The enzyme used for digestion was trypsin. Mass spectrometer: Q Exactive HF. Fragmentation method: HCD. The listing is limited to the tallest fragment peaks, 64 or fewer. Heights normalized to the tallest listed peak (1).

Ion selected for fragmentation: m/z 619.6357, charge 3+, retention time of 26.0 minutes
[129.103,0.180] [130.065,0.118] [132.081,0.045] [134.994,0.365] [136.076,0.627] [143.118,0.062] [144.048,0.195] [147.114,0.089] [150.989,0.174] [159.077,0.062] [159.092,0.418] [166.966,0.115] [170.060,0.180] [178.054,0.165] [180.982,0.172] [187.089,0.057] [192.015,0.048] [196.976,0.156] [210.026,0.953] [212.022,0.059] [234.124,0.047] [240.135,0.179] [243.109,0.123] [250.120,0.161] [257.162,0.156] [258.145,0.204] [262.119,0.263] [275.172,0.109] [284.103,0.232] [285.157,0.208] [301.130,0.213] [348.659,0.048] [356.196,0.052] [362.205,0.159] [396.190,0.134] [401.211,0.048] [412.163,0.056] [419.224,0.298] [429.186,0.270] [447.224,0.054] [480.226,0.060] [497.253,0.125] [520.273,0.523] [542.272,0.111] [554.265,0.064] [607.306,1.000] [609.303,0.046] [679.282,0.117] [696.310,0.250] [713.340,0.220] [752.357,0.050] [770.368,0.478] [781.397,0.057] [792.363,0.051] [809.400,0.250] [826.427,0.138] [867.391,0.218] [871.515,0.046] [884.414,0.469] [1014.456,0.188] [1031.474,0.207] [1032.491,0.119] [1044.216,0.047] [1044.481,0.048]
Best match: WNQINGLFNYSTGSQK (prob. 99%)
Formula: C83H121N23O26 | Calculated mass: 1855.8853 Da | Precursor error: -0.0 ppm | Matched intensity: 65% | Backbone bonds with an ion: 13 of 15 | Measured neutral mass: 1855.885 Da | Order not shown by the fragments: W1-N2, N5-G6
Labelled peaks: 607.306: y(6), 136.076: immonium Y, 520.273: y(5), 770.368: y(7), 884.414: y(8), 159.092: immonium W, 419.224: y(4), 429.186: b(3), 262.119: internal FN, 809.400: b(7)-NH3, 696.310: b(6)-NH3, 284.103: b(2)-NH3, 713.340: b(6), 867.391: y(8)-NH3, 301.130: b(2), 285.157: internal ING, 1031.474: y(9), 258.145: y(2)-NH3, 1014.456: y(9)-NH3, 129.103: y(1)-H2O, 362.205: y(3), 257.162: y(2)-H2O, 826.427: b(7), 243.109: internal NQ, 542.272: b(4), 275.172: y(2), 147.114: y(1), 159.077: internal TG, 412.163: b(3)-NH3, 356.196: internal NQI, 752.357: y(7)-H2O, 401.211: y(4)-H2O, 234.124: internal FN-CO